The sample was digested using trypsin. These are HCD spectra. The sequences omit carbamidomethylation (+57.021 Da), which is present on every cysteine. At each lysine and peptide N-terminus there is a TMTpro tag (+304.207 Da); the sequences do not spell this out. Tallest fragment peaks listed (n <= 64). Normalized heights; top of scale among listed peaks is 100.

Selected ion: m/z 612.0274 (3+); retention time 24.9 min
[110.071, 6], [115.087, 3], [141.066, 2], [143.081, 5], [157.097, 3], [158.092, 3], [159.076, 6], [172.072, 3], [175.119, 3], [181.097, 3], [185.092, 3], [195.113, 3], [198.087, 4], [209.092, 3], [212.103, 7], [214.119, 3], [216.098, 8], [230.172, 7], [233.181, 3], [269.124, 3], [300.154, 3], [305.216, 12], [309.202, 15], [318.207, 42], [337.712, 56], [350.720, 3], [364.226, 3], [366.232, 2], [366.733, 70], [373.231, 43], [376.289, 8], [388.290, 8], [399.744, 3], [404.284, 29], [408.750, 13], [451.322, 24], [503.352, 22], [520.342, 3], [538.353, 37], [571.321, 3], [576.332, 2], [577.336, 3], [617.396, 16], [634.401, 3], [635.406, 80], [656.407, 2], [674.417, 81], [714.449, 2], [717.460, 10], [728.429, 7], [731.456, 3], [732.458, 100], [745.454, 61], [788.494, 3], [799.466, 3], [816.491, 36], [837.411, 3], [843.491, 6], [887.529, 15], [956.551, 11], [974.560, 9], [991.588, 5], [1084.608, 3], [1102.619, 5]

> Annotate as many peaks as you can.
115.09: int. AA-CO | 141.07: int. AS-H2O | 143.08: int. AA | 157.10: int. PS-CO | 159.08: int. AS | 172.07: int. NG | 185.09: int. PS | 195.11: int. PP | 198.09: int. SQ-H2O | 214.12: int. VN | 216.10: int. SQ | 305.22: cleaved tag | 309.20: y3-H2O^2 | 318.21: y3^2 | 366.73: y4^2 | 376.29: a1 | 404.28: b1 | 451.32: y1 | 503.35: b2 | 520.34: y2-H2O | 538.35: y2 | 617.40: b3 | 635.41: y3 | 656.41: b4-H2O | 674.42: b4 | 714.45: y4-H2O | 717.46: a5 | 728.43: b5-NH3 | 732.46: y4 | 745.45: b5 | 788.49: a6 | 799.47: b6-NH3 | 816.49: b6 | 843.49: y5-NH3 | 887.53: b7 | 956.55: b8-H2O | 974.56: b8 | 1084.61: b9-H2O | 1102.62: b9

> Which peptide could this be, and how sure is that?
VVNGAAASQPPSK, very high, 99%